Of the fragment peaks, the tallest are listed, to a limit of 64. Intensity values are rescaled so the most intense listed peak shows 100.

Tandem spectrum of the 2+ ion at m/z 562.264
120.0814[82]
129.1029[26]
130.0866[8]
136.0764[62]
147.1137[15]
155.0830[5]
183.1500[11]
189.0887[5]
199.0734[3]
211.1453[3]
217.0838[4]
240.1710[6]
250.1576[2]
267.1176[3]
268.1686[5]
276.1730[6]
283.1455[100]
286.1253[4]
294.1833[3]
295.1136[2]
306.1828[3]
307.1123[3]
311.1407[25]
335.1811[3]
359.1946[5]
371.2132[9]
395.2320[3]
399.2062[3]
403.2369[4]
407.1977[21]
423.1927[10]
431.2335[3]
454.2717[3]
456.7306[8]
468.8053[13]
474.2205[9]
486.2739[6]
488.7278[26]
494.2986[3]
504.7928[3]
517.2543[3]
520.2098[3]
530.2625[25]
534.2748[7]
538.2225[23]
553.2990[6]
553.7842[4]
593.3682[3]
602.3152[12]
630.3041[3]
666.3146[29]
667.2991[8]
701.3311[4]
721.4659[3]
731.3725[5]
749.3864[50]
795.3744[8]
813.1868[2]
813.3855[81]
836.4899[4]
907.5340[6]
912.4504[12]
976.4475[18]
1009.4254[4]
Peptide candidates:
#1 FYFKDM[Oxidation]EK | 0.99
Peaks accounted for:
a2: 283.15
imm F: 120.08
y6: 813.39
imm Y: 136.08
y6-CH4SO: 749.39
y5: 666.31
y7^2: 488.73
y1-H2O: 129.10
p-CH4SO^2: 530.26
b2: 311.14
y4: 538.22
y6^2: 407.20
y7: 976.45
y1: 147.11
y7-CH4SO: 912.45
y5-CH4SO: 602.32
y3: 423.19
y4-CH4SO: 474.22
y7-CH4SO^2: 456.73
y6-H2O: 795.37
y1-NH3: 130.09
internal FK: 276.17
y3-CH4SO: 359.19
b5: 701.33
y4-H2O: 520.21

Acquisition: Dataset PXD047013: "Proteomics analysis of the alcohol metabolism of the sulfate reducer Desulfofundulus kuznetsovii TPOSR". Sample species: Desulfofundulus sp. TPOSR. The sample: strain: TPOSR (DSM 110707); genome: GCF_011393055.1; material: cells; treatment: methanol (20 mM) as electron donor; time: mid-exponential phase. Protease: trypsin. Instrument: Orbitrap Exploris 480; fragmentation: HCD.